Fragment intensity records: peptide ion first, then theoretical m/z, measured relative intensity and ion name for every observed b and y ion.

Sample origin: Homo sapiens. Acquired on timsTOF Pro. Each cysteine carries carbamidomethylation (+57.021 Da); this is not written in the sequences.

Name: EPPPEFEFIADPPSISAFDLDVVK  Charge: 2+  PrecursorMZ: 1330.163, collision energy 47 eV
573.361 454 y5
688.388 352 y6
993.525 443 y9
1157.551 636 b10
1272.578 999 b11
1387.747 488 y13
1573.811 102 y15

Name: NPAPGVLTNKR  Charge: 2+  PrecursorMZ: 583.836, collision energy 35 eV
283.140 546 b3
380.193 611 b4
518.305 448 y4
631.389 660 y5
730.457 431 y6
787.478 480 y7
884.531 999 y8
955.568 289 y9

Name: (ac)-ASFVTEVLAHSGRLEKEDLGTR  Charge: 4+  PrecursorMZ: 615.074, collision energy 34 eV
348.155 601 b3
446.272 650 y4
548.271 439 b5
561.299 609 y5
637.347 699 y11²⁺
680.863 690 y12²⁺
749.392 609 y13²⁺
784.911 999 y14²⁺
818.437 146 y7
820.426 690 b15²⁺
841.453 219 y15²⁺
890.987 536 y16²⁺
955.508 901 y17²⁺
1006.032 544 y18²⁺
1006.508 804 b18²⁺
1055.566 187 y19²⁺
1060.563 593 y9

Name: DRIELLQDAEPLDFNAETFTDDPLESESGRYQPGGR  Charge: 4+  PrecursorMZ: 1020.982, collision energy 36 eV
272.135 551 b2
385.219 675 b3
434.748 506 b7²⁺
492.261 396 b8²⁺
527.780 947 b9²⁺
592.301 999 b10²⁺
740.430 234 b6
868.489 629 b7
881.903 376 y16²⁺
920.957 487 b16²⁺
932.427 623 y17²⁺
983.516 208 b8
985.479 415 b17²⁺
1005.961 649 y18²⁺
1036.003 668 b18²⁺
1056.485 474 y19²⁺
1121.006 487 y20²⁺
1156.525 363 y21²⁺
1183.595 636 b10
1213.546 590 y22²⁺
1322.608 415 y12
1344.594 493 y24²⁺
1449.662 389 y26²⁺

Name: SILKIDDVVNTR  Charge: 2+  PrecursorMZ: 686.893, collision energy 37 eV
314.207 282 b3
390.210 128 y3
442.302 310 b4
489.278 452 y4
555.386 514 b5
588.346 377 y5
670.413 229 b6
703.373 703 y6
785.440 162 b7
818.400 999 y7
884.509 142 b8
931.484 826 y8
1059.579 664 y9
1172.663 260 y10